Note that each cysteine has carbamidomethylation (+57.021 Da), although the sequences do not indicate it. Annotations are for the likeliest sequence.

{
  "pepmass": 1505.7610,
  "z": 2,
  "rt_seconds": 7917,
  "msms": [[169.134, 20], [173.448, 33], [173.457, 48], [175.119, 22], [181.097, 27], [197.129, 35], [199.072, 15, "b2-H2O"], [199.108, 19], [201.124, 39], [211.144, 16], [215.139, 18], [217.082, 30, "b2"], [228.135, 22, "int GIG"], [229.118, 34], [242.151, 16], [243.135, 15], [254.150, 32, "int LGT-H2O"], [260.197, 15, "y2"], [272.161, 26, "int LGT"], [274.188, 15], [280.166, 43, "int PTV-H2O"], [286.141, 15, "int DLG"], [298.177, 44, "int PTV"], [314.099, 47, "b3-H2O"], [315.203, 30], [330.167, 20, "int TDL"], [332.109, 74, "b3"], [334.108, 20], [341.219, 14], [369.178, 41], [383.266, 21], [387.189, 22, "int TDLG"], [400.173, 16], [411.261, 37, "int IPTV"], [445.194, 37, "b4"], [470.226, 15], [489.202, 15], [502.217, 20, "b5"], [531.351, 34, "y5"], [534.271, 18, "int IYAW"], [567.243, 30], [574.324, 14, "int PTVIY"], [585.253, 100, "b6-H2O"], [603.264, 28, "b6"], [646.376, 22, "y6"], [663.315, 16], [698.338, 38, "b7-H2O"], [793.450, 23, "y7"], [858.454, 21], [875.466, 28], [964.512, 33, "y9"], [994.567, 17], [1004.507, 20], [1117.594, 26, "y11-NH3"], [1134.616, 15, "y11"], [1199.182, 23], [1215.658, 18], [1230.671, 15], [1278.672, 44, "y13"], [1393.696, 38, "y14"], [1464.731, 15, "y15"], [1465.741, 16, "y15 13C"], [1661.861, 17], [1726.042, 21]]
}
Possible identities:
1) DTDLGTIPTVIYAWAN[+0.9840]GSGIGNFDSALLK (prob. 0.99)
Modifications: deamidation on N16
Precursor error: +3.4 ppm
Cleavages seen: 14 of 28
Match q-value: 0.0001
Neutral mass: 3009.507 Da

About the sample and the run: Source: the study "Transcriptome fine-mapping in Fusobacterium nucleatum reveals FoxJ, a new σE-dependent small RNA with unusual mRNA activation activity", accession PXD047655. The sample was prepared from Fusobacterium nucleatum subsp. nucleatum ATCC 23726. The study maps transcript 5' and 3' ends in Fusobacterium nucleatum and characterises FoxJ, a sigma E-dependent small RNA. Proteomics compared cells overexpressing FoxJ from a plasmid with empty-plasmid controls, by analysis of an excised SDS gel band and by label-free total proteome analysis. Sample details: strain: ATCC 23726; material: cells; genome: NZ_CP028109.1. Digestion enzyme: trypsin. Note that the data were acquired on Orbitrap Fusion with HCD fragmentation.